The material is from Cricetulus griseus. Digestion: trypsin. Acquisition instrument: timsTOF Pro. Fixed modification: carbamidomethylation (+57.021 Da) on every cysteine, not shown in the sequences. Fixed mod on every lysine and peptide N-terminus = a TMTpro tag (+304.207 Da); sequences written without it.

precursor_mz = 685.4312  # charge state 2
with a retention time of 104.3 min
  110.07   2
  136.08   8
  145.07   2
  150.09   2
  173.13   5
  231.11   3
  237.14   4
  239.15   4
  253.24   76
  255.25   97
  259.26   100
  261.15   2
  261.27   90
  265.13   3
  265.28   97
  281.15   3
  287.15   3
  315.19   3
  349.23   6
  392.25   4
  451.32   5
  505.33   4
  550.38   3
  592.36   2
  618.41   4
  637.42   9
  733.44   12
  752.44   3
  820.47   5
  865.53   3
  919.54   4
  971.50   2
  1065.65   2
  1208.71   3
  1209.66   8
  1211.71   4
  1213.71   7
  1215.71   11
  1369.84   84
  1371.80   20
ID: SLLDSVK (prob. 90%)
PTMs: only the fixed ones
Chemical formula: C49[13C]14H110N10[15N]4O18
Calculated monoisotopic mass: 1368.8474 Da
Mass error: +0.4 ppm
Matched intensity: 20%
Bonds covered: 6 of 6
Neutral mass: 1368.848 Da
Fragment ions:
  110.07   2 (unknown)
  136.08   8 (unknown)
  145.07   2 (unknown)
  150.09   2 (unknown)
  173.13   5 (unknown)
  231.11   3 (unknown)
  237.14   4 (unknown)
  239.15   4 (unknown)
  253.24   76 (unknown)
  255.25   97 (unknown)
  259.26   100 (unknown)
  261.15   2 (unknown)
  261.27   90 (unknown)
  265.13   3 (unknown)
  265.28   97 (unknown)
  281.15   3 (unknown)
  287.15   3 (unknown)
  315.19   3 (unknown)
  349.23   6 (unknown)
  392.25   4 (b1)
  451.32   5 (y1)
  505.33   4 (b2)
  550.38   3 (y2)
  592.36   2 (unknown)
  618.41   4 (b3)
  637.42   9 (y3)
  733.44   12 (b4)
  752.44   3 (y4)
  820.47   5 (b5)
  865.53   3 (y5)
  919.54   4 (b6)
  971.50   2 (unknown)
  1065.65   2 (unknown)
  1208.71   3 (unknown)
  1209.66   8 (unknown)
  1211.71   4 (unknown)
  1213.71   7 (unknown)
  1215.71   11 (unknown)
  1369.84   84 (p)
  1371.80   20 (unknown)